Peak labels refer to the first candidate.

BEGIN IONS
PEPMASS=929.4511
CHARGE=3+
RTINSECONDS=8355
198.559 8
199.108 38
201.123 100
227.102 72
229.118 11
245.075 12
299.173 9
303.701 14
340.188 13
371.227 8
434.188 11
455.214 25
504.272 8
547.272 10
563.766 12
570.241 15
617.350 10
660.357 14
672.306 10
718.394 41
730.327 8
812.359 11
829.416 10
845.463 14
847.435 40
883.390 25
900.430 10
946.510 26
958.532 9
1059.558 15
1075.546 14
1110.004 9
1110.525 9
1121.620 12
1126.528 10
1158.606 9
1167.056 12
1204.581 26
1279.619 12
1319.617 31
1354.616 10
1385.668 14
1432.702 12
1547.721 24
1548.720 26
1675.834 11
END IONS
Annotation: 504.272 (y4+), 617.350 (y5+), 718.394 (y6+), 847.435 (y7+), 946.510 (y8+), 1075.546 (y9+), 1204.581 (y10+), 1319.617 (y11+), 1432.702 (y12+), 1547.721 (y13+), 1675.834 (y14+), 1279.619 (y22++), 229.118 (b2+), 455.214 (b4+), 1354.616 (b12+), 371.227 (y3-H2O+), 829.416 (y7-H2O+), 201.123 (a2+), 199.108 (int. PE-CO), 227.102 (int. PE), 245.075 (int. DE), 340.188 (int. PEL), 570.241 (int. PELDD), 1548.720 (y13+ 13C)
Rank 1: EVPELDDELAKDIDEEVETLDELK
Match confidence: secure, 99%
Calculated mass: 2785.3281 Da; Precursor error: +1.2 ppm; Cleavages seen: 13 of 23; Protein's organism: Streptococcus mutans; Observed mass: 2785.331 Da; Order not fixed by the main ion series: E1-V2, P3-E4, L5-A10, D21-K24

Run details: Origin (species): Streptococcus mutans serotype C. Recorded for this sample: material: cytoplasmic membrane; medium: Terleckyj defined medium; genotype: sfp deletion. For digestion, trypsin was used. The instrument in this experiment was Q Exactive HF.